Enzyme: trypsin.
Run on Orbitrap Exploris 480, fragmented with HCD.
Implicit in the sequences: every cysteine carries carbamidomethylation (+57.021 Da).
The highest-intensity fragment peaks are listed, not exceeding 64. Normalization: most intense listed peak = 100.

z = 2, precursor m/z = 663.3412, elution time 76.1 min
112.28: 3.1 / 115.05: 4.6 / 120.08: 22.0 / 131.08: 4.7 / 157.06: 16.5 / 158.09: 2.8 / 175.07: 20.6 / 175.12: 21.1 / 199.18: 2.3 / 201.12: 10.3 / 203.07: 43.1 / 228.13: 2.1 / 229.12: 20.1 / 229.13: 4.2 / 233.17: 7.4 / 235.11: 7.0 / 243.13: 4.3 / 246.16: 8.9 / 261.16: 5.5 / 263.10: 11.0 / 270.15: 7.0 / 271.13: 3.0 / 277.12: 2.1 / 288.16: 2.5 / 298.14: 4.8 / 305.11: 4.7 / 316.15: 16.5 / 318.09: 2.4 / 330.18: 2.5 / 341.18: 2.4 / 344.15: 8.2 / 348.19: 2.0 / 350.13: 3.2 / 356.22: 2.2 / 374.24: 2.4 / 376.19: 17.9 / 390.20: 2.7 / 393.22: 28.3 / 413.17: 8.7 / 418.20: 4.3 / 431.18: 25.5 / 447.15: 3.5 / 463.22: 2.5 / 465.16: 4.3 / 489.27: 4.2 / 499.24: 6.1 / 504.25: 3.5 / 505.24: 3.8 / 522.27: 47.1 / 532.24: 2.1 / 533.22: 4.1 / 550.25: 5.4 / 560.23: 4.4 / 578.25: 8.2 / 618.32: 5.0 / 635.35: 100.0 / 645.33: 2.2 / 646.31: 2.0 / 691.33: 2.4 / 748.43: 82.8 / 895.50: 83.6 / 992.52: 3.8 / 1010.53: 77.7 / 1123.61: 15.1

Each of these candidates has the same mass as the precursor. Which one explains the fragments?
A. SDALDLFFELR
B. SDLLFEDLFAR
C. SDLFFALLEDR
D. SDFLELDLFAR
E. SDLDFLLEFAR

(E)

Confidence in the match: 99%
Fragment matches: 175.12 y1 +R | 246.16 y2 +A | 393.22 y3 +F | 522.27 y4 +E | 635.35 y5 +L | 748.43 y6 +L | 895.50 y7 +F | 1010.53 y8 +D | 1123.61 y9 +L | 203.07 b2 +SD | 316.15 b3 +L | 431.18 b4 +D | 578.25 b5 +F | 691.33 b6 +L | 158.09 y1-NH3 | 229.13 y2-NH3 | 504.25 y4-H2O | 505.24 y4-NH3 | 992.52 y8-H2O | 298.14 b3-H2O | 413.17 b4-H2O | 560.23 b5-H2O | 175.07 a2 | 288.16 a3 | 550.25 a5 | 201.12 internal DL-CO | 229.12 internal DL | 233.17 internal FL-CO | 235.11 internal DF-CO | 243.13 internal LE | 261.16 internal FL | 263.10 internal DF | 277.12 internal EF | 344.15 internal DLD | 356.22 internal LLE | 374.24 internal FLL | 376.19 internal LDF | 390.20 internal LEF | 489.27 internal LDFL | 120.08 imm F